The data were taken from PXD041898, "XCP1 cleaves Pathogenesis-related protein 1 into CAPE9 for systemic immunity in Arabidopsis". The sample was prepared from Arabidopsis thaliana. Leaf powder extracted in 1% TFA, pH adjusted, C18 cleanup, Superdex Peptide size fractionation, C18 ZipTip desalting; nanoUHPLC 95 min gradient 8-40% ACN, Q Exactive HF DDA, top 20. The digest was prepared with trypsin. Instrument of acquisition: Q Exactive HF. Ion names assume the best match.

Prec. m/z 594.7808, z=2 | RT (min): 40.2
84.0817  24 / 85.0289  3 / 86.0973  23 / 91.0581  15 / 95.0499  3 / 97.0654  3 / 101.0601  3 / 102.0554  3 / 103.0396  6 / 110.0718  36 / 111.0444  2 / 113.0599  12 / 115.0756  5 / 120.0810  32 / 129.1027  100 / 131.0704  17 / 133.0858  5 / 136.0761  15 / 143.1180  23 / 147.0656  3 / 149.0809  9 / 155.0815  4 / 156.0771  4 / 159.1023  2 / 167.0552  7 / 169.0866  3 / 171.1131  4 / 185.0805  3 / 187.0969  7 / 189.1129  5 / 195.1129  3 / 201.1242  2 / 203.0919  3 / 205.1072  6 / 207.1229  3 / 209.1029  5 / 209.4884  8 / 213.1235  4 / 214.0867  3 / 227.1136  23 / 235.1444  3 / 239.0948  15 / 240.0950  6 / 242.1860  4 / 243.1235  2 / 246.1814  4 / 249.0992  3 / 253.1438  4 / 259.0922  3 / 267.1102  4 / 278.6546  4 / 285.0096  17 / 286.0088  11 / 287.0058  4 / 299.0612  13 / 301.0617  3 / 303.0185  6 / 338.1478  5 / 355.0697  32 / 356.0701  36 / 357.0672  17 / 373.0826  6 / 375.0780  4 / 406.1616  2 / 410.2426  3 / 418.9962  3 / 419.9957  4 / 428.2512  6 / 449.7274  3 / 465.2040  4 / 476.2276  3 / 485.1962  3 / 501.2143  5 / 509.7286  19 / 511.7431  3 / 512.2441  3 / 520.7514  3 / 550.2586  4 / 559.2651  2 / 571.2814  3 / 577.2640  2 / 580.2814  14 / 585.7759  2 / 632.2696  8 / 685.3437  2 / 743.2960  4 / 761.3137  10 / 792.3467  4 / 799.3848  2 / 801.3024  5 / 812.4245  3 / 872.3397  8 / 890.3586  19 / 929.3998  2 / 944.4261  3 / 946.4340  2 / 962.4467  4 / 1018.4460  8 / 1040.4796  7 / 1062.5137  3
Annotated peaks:
227.1136 → y2 +HA
485.1962 → y4 +EE
632.2696 → y5 +F
761.3137 → y6 +E
890.3586 → y7 +E
1018.4460 → y8 +K
509.7286 → y8++
171.1131 → b2 +GL
428.2512 → b4 +KE
962.4467 → b8
550.2586 → b9++ +H
209.1029 → y2-H2O
338.1478 → y3-H2O
743.2960 → y6-H2O
872.3397 → y7-H2O
501.2143 → y8-NH3++
410.2426 → b4-H2O
944.4261 → b8-H2O
143.1180 → a2
585.7759 → p-H2O++
406.1616 → EEF internal
84.0817 → K-NH3 immonium
86.0973 → L/I immonium
102.0554 → E immonium
110.0718 → H immonium
120.0810 → F immonium
Call: GLKEEFEEHA
How sure: high
Modified residues: none
Precursor error: +1.0 ppm
Matched intensity: 34%
Bond coverage: 7 of 9
From protein: Acyl-CoA-binding domain-containing protein 6 (ACBP6, P57752)
Protein's organism: Arabidopsis thaliana
Peptide ends: one end was not made by the enzyme
Order not shown by the fragments: G1-L2